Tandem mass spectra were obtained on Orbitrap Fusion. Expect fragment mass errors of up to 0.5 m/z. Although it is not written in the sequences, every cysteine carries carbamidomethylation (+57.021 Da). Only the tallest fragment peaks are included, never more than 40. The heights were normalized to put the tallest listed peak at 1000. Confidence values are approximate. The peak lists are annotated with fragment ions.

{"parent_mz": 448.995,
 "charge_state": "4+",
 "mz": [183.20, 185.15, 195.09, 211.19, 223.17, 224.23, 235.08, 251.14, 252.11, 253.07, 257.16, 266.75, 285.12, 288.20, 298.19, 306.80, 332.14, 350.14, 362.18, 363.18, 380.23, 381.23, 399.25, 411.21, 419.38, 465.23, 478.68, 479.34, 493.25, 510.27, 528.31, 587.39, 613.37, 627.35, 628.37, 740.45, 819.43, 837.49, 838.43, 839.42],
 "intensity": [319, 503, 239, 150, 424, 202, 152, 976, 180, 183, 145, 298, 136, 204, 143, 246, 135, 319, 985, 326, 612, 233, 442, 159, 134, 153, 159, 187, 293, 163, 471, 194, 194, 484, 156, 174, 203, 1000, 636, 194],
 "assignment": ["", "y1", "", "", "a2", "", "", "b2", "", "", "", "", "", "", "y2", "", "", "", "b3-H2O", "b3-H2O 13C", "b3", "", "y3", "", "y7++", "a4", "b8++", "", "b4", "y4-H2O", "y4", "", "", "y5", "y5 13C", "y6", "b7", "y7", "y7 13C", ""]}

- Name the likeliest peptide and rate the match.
  1. HLEINPDHPIVETLR[Label:13C(6)15N(4)] 99%

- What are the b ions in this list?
  b2, b3, b4, b7 and b8.

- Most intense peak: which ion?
  The ion y7 gives the peak at m/z 837.49; it corresponds to the last 7 residues (PIVETLR), charge 1+.